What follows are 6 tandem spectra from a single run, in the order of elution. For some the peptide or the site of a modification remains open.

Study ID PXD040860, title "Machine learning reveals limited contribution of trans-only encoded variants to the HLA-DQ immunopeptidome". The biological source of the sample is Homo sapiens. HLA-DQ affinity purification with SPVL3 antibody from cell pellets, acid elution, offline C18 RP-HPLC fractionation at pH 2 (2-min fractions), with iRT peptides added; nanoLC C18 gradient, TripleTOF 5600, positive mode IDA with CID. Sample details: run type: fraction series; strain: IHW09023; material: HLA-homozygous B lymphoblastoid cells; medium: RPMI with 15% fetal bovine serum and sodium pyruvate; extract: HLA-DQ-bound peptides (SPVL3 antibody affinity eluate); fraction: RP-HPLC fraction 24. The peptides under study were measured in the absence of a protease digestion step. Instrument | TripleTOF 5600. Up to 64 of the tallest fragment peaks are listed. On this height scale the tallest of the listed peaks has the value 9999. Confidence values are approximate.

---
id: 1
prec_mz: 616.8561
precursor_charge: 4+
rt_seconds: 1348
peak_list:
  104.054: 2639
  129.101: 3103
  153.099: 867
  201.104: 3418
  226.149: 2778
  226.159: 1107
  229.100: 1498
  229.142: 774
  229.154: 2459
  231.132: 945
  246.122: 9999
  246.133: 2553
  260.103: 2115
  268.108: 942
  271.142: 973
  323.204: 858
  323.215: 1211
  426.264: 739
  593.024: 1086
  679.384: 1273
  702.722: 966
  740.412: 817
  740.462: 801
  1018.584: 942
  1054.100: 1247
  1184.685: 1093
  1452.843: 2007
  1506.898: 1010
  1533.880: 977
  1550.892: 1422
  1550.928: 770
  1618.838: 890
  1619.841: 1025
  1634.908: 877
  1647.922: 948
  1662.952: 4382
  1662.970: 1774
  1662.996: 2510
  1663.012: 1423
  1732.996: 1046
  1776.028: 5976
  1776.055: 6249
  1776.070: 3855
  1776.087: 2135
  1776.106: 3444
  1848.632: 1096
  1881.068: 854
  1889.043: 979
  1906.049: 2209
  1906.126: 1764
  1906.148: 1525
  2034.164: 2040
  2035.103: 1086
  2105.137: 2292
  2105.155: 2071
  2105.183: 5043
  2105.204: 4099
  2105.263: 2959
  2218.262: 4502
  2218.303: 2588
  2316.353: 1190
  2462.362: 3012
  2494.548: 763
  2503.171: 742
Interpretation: KPPKPVSKMRMATPLLMQALPM-(amid)
Est. probability: 0.90
Other candidates: none
Mods: amidation on the C-terminus
Molecular formula: C110H194N30O25S4
Precursor mass error: +9.7 ppm
Species: Homo sapiens
Neutral mass: 2463.395 Da
Explained peaks: {"y2+": 246.122, "y11+": 1184.685, "b2+": 226.159, "b3+": 323.204, "b13+": 1452.843, "b15+": 1662.952, "b16+": 1776.028, "b18+": 2035.103, "b19+++": 702.722, "b20+++": 740.412, "b21+": 2316.353, "b3-H2O++": 153.099, "b17-H2O+": 1889.043, "M immonium": 104.054}

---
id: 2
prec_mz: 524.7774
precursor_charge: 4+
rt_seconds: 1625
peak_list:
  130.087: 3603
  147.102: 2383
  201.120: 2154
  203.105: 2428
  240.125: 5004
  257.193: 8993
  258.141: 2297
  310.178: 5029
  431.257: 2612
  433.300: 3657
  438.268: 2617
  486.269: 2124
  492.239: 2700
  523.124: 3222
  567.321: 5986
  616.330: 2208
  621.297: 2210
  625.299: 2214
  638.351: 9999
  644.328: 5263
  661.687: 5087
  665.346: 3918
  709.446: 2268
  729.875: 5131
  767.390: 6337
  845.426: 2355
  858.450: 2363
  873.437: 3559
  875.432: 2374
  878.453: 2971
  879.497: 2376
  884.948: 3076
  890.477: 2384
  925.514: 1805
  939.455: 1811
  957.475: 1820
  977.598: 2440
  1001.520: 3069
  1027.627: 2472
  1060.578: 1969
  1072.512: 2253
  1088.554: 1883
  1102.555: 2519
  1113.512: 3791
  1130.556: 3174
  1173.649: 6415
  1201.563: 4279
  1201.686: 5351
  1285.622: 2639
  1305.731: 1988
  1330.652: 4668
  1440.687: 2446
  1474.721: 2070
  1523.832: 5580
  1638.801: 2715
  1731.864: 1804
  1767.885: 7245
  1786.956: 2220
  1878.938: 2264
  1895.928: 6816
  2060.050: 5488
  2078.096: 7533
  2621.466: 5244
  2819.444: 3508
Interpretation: LSKEDIERMVQEAEKYK
Est. probability: 0.99
Other candidates: none
Mods: none
Molecular formula: C90H150N24O31S
Precursor mass error: +8.8 ppm
Species: Homo sapiens
Neutral mass: 2095.080 Da
Explained peaks: {"y2+": 310.178, "y3+": 438.268, "y4+": 567.321, "y5+": 638.351, "y6+": 767.390, "y12+": 1523.832, "y13+": 1638.801, "y14+": 1767.885, "y15+": 1895.928, "y16+++": 661.687, "b2+": 201.120, "b8++": 486.269, "b9+": 1102.555, "b11++": 665.346, "b12++": 729.875, "b15+": 1786.956, "y1-NH3+": 130.087, "y7-NH3+": 878.453, "y14-H2O++": 875.432, "y15-NH3+": 1878.938, "y15-H2O++": 939.455, "b12-H2O+": 1440.687, "b15-H2O++": 884.948, "KE internal": 258.141}

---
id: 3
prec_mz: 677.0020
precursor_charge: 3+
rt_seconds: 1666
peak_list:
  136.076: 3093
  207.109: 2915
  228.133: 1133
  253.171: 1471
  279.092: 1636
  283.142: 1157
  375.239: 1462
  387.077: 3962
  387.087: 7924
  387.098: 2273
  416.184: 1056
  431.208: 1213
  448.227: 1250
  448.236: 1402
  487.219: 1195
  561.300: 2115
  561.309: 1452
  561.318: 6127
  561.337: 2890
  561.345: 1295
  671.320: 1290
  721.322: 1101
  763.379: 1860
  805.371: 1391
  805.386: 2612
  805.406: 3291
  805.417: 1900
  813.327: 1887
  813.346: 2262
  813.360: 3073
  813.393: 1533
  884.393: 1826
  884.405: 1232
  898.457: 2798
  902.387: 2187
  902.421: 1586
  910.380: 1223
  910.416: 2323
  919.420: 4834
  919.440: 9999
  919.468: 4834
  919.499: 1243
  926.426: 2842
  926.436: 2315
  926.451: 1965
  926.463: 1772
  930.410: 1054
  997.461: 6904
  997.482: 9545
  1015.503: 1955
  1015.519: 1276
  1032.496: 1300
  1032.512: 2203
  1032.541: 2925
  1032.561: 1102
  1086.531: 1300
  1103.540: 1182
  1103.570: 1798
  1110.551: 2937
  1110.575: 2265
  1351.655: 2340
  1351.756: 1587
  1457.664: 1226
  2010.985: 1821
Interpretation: AYDGKDYIALNEDLRSW
Est. probability: 0.45
Other candidates: AYDGKDYLALNEDLRSW (0.45)
Neutral mass: 2027.984 Da
Explained peaks (top candidate): {"y3+": 448.227, "y4+": 561.318, "y6+": 805.386, "y7+": 919.420, "y8+": 1032.512, "y9+": 1103.540, "b7+": 813.346, "b8+": 926.426, "b9+": 997.461, "b10+": 1110.551, "y3-NH3+": 431.208, "y7-NH3+": 902.387, "y8-NH3+": 1015.503, "y9-NH3+": 1086.531, "a2+": 207.109, "prec-NH3+++": 671.320, "DGKD internal": 416.184, "Y immonium": 136.076}

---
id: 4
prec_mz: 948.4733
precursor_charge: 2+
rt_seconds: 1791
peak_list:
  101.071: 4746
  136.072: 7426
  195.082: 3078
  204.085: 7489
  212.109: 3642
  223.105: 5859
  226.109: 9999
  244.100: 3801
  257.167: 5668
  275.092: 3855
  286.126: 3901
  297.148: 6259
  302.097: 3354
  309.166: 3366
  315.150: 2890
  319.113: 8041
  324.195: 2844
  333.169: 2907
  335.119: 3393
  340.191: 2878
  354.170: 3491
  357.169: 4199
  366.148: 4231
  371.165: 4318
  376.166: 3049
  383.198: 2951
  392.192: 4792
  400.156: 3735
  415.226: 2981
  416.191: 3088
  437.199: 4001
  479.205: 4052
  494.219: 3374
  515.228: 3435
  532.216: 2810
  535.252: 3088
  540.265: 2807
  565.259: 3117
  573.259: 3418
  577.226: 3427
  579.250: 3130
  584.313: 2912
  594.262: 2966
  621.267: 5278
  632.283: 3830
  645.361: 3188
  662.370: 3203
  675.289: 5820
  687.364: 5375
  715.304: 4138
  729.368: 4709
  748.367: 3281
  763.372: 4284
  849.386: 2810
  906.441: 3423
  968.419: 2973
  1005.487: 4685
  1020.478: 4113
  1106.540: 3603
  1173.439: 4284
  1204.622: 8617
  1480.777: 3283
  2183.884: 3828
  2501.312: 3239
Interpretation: DGKDYIALNEDLRSWT
Est. probability: 0.45
Other candidates: DGKDYLALNEDLRSWT (0.45)
Neutral mass: 1894.932 Da
Explained peaks (top candidate): {"y5+": 662.370, "y7+": 906.441, "y8+": 1020.478, "y10+": 1204.622, "y12+": 1480.777, "b4+": 416.191, "b5+": 579.250, "b7+": 763.372, "y5-NH3+": 645.361, "b6-NH3+": 675.289}

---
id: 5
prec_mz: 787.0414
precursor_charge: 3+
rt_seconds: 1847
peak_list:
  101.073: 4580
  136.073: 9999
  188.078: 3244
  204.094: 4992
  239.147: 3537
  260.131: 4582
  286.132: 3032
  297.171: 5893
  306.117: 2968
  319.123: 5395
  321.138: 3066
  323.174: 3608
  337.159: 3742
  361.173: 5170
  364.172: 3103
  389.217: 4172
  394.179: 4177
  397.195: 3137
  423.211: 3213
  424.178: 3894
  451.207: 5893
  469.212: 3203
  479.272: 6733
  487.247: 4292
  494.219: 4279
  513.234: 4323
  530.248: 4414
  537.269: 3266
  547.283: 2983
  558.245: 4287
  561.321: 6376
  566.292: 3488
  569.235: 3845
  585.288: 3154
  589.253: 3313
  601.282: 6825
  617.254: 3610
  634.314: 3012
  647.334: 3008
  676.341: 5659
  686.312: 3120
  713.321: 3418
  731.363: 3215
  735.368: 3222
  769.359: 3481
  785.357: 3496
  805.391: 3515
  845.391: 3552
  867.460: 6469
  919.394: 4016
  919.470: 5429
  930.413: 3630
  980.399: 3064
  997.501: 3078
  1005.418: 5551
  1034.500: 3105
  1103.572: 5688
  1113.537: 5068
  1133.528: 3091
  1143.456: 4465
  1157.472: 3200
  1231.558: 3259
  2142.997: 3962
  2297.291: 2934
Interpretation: DQSAYDGKDYIALNEDLRSW
Est. probability: 0.90
Other candidates: none
Mods: none
Molecular formula: C103H151N27O37
Precursor mass error: +11.0 ppm
Species: Homo sapiens
Neutral mass: 2358.102 Da
Explained peaks: {"y4+": 561.321, "y5+": 676.341, "y6+": 805.391, "y7+": 919.394, "y9+": 1103.572, "b9+": 980.399, "b10+": 1143.456, "b18++": 1034.500, "y6-H2O++": 394.179, "y7-H2O++": 451.207, "y19-H2O++": 1113.537, "b8-H2O++": 424.178, "b14-NH3++": 769.359, "Q immonium": 101.073, "Y immonium": 136.073}

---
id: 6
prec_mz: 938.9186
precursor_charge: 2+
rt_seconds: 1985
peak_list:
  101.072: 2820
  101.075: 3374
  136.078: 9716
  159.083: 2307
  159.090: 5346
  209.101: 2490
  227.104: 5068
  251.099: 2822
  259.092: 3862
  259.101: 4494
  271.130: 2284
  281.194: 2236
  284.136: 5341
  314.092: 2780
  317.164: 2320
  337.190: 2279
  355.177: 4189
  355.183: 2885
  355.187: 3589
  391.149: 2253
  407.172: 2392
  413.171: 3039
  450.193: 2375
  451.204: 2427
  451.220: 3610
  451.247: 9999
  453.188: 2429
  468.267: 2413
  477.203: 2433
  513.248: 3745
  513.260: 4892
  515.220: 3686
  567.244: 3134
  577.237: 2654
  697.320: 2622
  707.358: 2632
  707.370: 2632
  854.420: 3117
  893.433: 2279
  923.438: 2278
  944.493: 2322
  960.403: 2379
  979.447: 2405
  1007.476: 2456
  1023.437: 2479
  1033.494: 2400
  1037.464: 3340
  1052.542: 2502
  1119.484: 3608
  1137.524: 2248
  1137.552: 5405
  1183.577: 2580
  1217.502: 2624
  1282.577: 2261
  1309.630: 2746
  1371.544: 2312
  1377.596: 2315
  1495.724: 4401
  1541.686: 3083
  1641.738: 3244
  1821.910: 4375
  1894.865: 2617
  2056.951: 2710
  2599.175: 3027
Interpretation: APWIEQEGPEYWDQE
Est. probability: 0.90
Other candidates: none
Mods: none
Molecular formula: C86H113N19O29
Precursor mass error: +14.6 ppm
Species: Homo sapiens
Neutral mass: 1875.823 Da
Explained peaks: {"y3+": 391.149, "y4+": 577.237, "y8+": 1023.437, "b3+": 355.177, "b4+": 468.267, "b7+": 854.420, "b10+": 1137.524, "y2-NH3+": 259.092, "b6-H2O+": 707.358, "b8-H2O+": 893.433, "b10-H2O+": 1119.484, "b11-H2O+": 1282.577, "EGPE internal": 413.171, "Q immonium": 101.072, "Y immonium": 136.078, "W immonium": 159.090}